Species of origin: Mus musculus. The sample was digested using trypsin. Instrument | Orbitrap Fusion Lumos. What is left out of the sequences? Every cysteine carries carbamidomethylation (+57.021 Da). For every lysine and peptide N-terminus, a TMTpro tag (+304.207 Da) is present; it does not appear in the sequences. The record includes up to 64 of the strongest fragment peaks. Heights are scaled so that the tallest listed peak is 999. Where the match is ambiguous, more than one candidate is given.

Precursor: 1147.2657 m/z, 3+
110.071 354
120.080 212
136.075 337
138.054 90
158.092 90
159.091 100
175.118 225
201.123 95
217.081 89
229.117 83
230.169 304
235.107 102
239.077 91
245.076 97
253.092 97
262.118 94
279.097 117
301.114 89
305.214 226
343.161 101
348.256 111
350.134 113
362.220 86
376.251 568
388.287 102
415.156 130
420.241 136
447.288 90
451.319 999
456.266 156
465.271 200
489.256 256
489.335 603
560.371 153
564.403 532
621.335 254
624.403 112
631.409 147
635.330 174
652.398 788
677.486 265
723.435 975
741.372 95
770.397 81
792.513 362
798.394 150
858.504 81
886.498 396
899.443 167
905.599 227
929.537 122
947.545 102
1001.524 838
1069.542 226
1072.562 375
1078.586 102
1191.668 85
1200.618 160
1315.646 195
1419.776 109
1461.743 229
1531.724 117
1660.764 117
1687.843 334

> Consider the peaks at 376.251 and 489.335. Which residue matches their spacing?
The gap comes to 113.084. The residue that fits is leucine or isoleucine (L/I), residue mass 113.084.

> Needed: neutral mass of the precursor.
Result 3438.775 Da; calc: (m/z − 1.00728) × 3.

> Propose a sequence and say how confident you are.
ALYAYDAQDTDELSFNANDIIDIIK
Estimated confidence: firm

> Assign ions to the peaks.
m/z 120.080: F immonium
m/z 136.075: Y immonium
m/z 201.123: int(LS)
m/z 217.081: int(DT)
m/z 229.117: int(DI)
m/z 235.107: int(YA)
m/z 245.076: int(DE)
m/z 262.118: int(FN)
m/z 279.097: int(YD)
m/z 301.114: int(AND)
m/z 305.214: tag ion
m/z 343.161: int(NDI)
m/z 348.256: a1
m/z 350.134: int(AYD)
m/z 376.251: b1
m/z 415.156: int(NAND)
m/z 451.319: y1
m/z 489.335: b2
m/z 564.403: y2
m/z 624.403: a3
m/z 652.398: b3
m/z 677.486: y3
m/z 723.435: b4
m/z 792.513: y4
m/z 858.504: a5
m/z 886.498: b5
m/z 905.599: y5
m/z 1001.524: b6
m/z 1072.562: b7
m/z 1200.618: b8
m/z 1315.646: b9
m/z 1531.724: b11
m/z 1660.764: b12
Likely co-fragmented peptide: DTNYTLNTDSLDWALYDHLM[Oxidation]DFLADR (3+, m/z 1146.88): y1 175.118, y5 621.335, b3 635.330, b4 798.394, b5 899.443